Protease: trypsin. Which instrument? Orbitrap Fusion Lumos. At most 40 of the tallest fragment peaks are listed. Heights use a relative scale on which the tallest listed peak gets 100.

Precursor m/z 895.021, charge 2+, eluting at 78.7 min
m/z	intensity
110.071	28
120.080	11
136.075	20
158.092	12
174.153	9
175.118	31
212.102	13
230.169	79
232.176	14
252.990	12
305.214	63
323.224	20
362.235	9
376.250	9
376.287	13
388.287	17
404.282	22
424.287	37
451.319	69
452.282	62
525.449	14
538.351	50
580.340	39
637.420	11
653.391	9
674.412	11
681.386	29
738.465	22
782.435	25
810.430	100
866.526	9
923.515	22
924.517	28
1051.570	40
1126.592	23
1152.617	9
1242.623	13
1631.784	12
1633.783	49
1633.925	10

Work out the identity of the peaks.
m/z 451.319: y1 +K[+304.2071]
m/z 538.351: y2 +S
m/z 637.420: y3 +V
m/z 738.465: y4 +T
m/z 866.526: y5 +Q
m/z 452.282: b1 +[+304.2071]-F
m/z 580.340: b2 +Q
m/z 681.386: b3 +T
m/z 810.430: b4 +E
m/z 923.515: b5 +I
m/z 1051.570: b6 +Q
m/z 1152.617: b7 +T
m/z 424.287: a1
m/z 653.391: a3
m/z 782.435: a4
m/z 120.080: imm. F
m/z 305.214: whole tag

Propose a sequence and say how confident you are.
[+304.2071]-FQTEIQTVSK[+304.2071]
Reliability: 0.99
Other possibilities: n/a

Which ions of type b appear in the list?
b1, b2, b3, b4, b5, b6 and b7.